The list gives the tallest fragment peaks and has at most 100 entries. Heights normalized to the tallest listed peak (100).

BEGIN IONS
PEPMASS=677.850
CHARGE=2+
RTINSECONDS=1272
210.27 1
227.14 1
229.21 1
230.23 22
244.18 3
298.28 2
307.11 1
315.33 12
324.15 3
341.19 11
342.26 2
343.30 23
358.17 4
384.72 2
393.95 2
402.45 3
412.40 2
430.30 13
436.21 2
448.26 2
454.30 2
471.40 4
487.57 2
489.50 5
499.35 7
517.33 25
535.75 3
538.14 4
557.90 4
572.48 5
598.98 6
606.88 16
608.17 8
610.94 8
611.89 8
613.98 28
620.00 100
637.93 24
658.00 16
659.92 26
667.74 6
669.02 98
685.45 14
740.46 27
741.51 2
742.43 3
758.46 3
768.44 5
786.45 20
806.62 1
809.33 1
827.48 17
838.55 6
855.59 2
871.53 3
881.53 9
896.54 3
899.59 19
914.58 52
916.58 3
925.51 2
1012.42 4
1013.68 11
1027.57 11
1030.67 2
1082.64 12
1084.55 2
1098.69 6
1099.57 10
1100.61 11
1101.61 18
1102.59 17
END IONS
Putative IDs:
- (tmt)-LSSPATLNS(ph)R (99%)
PTMs: a TMT 6/10/11-plex tag on the N-terminus and phosphorylation on S9; Theoretical neutral mass: 1353.6856 Da; Matched intensity: 50%; Bond coverage: 7 of 9; Organism: Sus scrofa; Observed mass: 1353.685 Da; Stretches of unproven order: P4-A5, S9-R10
What each peak is: y(2)-H3PO4 244.18, a(1) 315.33, y(2)-H2O 324.15, b(1) 343.30, y(3)-H3PO4 358.17, a(2) 402.45, b(2) 430.30, y(4)-H3PO4 471.40, b(3)-H2O 499.35, b(3) 517.33, y(5)-H3PO4 572.48, prec-H2O^2+ 669.02, b(5) 685.45, y(7)-H3PO4 740.46, y(7)-H3PO4 iso1 741.51, a(6) 758.46, b(6)-H2O 768.44, b(6) 786.45, y(8)-H3PO4 827.48, y(7) 838.55, a(7) 871.53, b(7)-H2O 881.53, b(7) 899.59, y(9)-H3PO4 914.58, y(9) 1012.42, b(8) 1013.68, b(9)-H3PO4 1082.64

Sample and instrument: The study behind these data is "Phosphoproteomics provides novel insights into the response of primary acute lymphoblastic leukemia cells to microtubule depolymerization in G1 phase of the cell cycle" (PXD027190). Sample source (organism): Homo sapiens. The sample: strain: ALL-5 primary acute lymphoblastic leukemia cells; material: cells (G1 phase, elutriated); health: acute lymphoblastic leukemia; medium: Iscove's Modified Dulbecco's Medium with supplements; extract: phosphopeptide enriched (TiO2 and Fe-NTA). The peptides result from digestion with trypsin. The mass spectrometer was Orbitrap Fusion Lumos. MS2 resolution: low (0.5 m/z tolerance).